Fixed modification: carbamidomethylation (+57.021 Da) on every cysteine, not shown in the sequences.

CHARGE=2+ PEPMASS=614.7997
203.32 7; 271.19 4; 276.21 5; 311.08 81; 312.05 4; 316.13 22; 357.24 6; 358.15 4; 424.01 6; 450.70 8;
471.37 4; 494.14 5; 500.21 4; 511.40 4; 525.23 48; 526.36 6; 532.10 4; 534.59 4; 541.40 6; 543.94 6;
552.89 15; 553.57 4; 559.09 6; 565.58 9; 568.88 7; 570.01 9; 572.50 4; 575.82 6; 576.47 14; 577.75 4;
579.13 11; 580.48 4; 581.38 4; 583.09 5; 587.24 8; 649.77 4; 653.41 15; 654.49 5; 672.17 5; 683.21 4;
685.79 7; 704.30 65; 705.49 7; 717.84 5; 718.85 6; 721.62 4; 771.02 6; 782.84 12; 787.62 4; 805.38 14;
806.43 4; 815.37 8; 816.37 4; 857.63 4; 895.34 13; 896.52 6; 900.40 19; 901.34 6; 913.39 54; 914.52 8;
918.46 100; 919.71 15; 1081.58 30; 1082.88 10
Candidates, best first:
#1 MALPYQTIYE, very strong
Formula: C57H85N11O17S
Calculated mass: 1227.5846 Da
Error: +0.2 ppm
Explained intensity: 65%
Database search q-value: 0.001
Protein's organism: Schizosaccharomyces pombe
Observed mass: 1227.585 Da
Cleavage: one end was not made by the enzyme
Order taken from the database: M1-L3, P4-Y5
What each peak is:
ion	m/z
b8+	918.46
y2+	311.08
b6+	704.30
y7+	913.39
y4+	525.23
b9+	1081.58
b3+	316.13
b8-H2O+	900.40
y5+	653.41
b5+	576.47
b7+	805.38
y7-H2O+	895.34
y7+ 13C	914.52
b6+ 13C	705.49
y4+ 13C	526.36
y7-H2O+ 13C	896.52
y5+ 13C	654.49
b7+ 13C	806.43

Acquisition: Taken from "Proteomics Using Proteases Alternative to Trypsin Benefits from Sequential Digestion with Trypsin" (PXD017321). Biological source: Schizosaccharomyces pombe OY26. Conditions of this sample: strain: oy26; material: whole cell lysate; extract: in-gel digest with GluC. For digestion, Glu-C was used. Which instrument and fragmentation? LTQ Orbitrap Elite and CID. Expect fragment mass errors of up to 0.5 m/z.